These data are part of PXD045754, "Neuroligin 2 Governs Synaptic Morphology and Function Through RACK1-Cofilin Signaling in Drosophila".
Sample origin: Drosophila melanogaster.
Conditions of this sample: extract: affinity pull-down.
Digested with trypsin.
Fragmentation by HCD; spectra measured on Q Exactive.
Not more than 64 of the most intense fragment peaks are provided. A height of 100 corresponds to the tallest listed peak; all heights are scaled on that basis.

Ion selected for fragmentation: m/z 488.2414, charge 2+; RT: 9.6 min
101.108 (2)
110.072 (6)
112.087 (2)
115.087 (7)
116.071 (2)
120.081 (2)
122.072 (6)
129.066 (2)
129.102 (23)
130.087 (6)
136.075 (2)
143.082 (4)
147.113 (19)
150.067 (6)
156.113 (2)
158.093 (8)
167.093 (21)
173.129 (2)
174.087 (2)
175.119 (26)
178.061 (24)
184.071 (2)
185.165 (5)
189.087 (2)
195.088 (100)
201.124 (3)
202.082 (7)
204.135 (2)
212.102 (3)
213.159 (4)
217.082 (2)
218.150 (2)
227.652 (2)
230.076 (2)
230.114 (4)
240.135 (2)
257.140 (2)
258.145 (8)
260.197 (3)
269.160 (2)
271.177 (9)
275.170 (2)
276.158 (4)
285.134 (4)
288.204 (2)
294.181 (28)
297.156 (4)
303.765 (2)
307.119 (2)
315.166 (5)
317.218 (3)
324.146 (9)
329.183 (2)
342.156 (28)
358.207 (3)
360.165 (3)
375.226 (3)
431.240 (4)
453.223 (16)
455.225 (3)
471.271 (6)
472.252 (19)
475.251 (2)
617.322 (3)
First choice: AASEAAEQAK, probability 90%
Chemical formula: C39H66N12O17; Monoisotopic mass: 974.4669 Da; Mass error: +1.4 ppm; Explained intensity: 16%; Observed mass: 974.468 Da
Labelled peaks: 101.108 -> immonium K | 115.087 -> a2 | 129.102 -> y1-18 | 130.087 -> y1-17 | 143.082 -> b2 | 147.113 -> y1 | 201.124 -> y2-17 | 212.102 -> b3-18 | 218.150 -> y2 | 230.114 -> b3 | 329.183 -> y3-17 | 475.251 -> y4 | 617.322 -> y6